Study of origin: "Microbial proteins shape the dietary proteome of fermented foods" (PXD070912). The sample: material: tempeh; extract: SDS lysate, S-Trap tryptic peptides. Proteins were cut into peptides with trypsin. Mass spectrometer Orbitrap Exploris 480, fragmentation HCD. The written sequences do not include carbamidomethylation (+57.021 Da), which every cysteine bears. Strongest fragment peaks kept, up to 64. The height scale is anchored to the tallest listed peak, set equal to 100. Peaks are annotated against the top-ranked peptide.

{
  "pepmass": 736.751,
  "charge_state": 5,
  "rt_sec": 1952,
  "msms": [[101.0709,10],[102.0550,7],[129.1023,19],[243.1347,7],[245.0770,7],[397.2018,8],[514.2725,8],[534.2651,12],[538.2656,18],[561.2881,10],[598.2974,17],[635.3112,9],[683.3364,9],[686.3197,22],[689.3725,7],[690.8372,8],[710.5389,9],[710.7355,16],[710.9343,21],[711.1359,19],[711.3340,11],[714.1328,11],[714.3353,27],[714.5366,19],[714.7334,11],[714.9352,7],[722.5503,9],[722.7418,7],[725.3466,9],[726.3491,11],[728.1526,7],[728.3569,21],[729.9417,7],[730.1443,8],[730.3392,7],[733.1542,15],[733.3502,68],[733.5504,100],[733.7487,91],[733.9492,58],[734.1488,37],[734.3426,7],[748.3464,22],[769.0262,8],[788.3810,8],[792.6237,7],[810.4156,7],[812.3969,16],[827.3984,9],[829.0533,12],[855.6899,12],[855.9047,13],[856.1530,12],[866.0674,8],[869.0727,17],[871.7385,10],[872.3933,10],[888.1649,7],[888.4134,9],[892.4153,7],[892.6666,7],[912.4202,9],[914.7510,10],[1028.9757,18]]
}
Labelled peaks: 561.2881 (y5) | 538.2656 (y9 2+) | 1028.9757 (y18 2+) | 686.3197 (y18 3+) | 829.0533 (y22 3+) | 871.7385 (y23 3+ +Q) | 914.7510 (y24 3+ +E) | 514.2725 (b4) | 810.4156 (b7 +PAQ) | 534.2651 (b9 2+ +QE) | 598.2974 (b10 2+ +Q) | 690.8372 (b12 2+ +GQ) | 748.3464 (b13 2+ +D) | 812.3969 (b14 2+ +K) | 683.3364 (b18 3+) | 726.3491 (b19 3+ +E) | 769.0262 (b20 3+ +Q) | 869.0727 (b23 3+ +GQD) | 243.1347 (y2-H2O) | 872.3933 (y15-NH3 2+) | 397.2018 (b7-NH3 2+) | 733.1542 (precursor-H2O 5+) | 733.3502 (precursor-NH3 5+) | 101.0709 (imm(Q)) | 102.0550 (imm(E)) | 733.5504 (precursor-NH3 5+ iso1) | 733.7487 (precursor-NH3 5+ iso2) | 733.9492 (precursor-NH3 5+ iso3)
Top hit: NRDKPAQQEQGQDKPAQQEQGQDEQEKGKDEL (fairly high, 90%)
Modified residues: none
Calculated mass: 3678.7106 Da
Explained intensity: 59%
Cleavages seen: 13 of 31
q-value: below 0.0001
Order taken from the database: N1-K4, P5-Q7, G11-Q12, P15-Q18, G21-D23, E24-K27, G28-L32